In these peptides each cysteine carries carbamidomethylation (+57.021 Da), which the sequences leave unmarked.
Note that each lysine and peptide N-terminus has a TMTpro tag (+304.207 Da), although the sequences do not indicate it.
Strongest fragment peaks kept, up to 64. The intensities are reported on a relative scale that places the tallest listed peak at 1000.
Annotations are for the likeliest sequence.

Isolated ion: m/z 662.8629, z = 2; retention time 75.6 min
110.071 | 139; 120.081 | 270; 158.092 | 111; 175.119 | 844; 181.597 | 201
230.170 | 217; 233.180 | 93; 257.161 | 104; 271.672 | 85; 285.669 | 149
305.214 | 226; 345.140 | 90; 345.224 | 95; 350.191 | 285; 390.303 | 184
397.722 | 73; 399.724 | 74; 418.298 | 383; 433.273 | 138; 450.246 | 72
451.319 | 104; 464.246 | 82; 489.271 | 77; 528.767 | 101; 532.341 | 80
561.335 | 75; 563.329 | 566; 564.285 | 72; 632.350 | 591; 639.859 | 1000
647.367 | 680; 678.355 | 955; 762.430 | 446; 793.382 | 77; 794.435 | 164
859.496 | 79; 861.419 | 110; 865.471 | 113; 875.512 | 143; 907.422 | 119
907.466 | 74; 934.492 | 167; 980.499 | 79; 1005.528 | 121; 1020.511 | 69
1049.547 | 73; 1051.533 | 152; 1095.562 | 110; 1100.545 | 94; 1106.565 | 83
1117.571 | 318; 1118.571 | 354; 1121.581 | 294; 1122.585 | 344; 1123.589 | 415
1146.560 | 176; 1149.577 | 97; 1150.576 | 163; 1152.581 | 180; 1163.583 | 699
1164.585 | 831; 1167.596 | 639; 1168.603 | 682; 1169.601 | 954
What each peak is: 120.081 imm F; 158.092 y1-NH3; 175.119 y1; 257.161 y2-NH3; 305.214 intact tag; 345.224 y3; 390.303 a1; 418.298 b1; 532.341 b2; 647.367 b3; 678.355 y6; 793.382 y7; 794.435 b4; 865.471 b5; 907.422 y8; 980.499 b6; 1051.533 b7
Candidates, best first:
#1 LNDFAS[Formyl]AVR: strong
Formula: C52[13C]7H94N14[15N]2O18
Monoisotopic mass: 1323.7108 Da
Intensity explained: 28%
Bond coverage: 8 of 8
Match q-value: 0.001
Protein match: Cytochrome c oxidase subunit 5A, mitochondrial (Cox5a, P12787)
Protein positions: 95-103
Species: Mus musculus
Neutral mass: 1323.711 Da

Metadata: Sample source (organism): Mus musculus. Sample conditions: material: liver; mixed channels: liver from 8 mouse strains (129S1/SvImJ, A/J, C57BL/6J, CAST/EiJ, NOD/ShiLtJ, NZO/HlLtJ, PWK/PhJ, WSB/EiJ). Proteins were cut into peptides with trypsin. Fragmentation: HCD; instrument: Orbitrap Eclipse.